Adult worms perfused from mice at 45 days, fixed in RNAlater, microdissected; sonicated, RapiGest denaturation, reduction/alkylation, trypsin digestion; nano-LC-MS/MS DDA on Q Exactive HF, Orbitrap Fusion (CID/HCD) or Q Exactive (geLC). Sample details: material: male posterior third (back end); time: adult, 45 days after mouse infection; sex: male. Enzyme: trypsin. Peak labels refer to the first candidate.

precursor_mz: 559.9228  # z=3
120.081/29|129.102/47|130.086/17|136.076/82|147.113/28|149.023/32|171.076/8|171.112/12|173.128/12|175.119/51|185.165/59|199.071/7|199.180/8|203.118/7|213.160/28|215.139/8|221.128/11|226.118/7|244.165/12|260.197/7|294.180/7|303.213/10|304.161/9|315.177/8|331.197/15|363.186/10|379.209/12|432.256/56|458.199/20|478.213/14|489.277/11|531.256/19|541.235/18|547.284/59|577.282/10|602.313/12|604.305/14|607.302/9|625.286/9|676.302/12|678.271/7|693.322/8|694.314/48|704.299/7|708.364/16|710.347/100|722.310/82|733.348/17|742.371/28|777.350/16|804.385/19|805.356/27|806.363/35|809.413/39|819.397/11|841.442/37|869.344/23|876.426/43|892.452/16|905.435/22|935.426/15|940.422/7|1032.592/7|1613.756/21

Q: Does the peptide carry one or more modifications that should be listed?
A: Yes. Modification(s): oxidation on M7.

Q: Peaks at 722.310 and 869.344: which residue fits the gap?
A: The separation is 147.034, consistent with methionine (M) with oxidation at residue mass 147.035.

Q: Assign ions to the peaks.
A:
175.12 → y1 +R
304.16 → y2 +E
432.26 → y3 +K
547.28 → y4 +D
710.35 → y5 +Y
809.41 → y6 +V
458.20 → b4
722.31 → b6 +TY
869.34 → b7 +M(ox)
693.32 → y5-NH3
892.45 → y7-CH4SO
541.24 → b5-H2O
704.30 → b6-H2O
694.31 → a6
136.08 → Y immonium

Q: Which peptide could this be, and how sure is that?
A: DRGETYM(ox)VYDKER - 99%

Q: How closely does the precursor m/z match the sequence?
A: Error +0.1 ppm vs. calculated m/z 559.9228.

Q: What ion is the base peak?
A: Assignment for m/z 710.347: y5, i.e. the last 5 residues (YDKER), charge 1+.

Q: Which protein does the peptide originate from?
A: Bravo_FIGEY domain-containing protein (A0A5K4ELB7), residues 788 to 800; number of other genes with the same peptide: 1.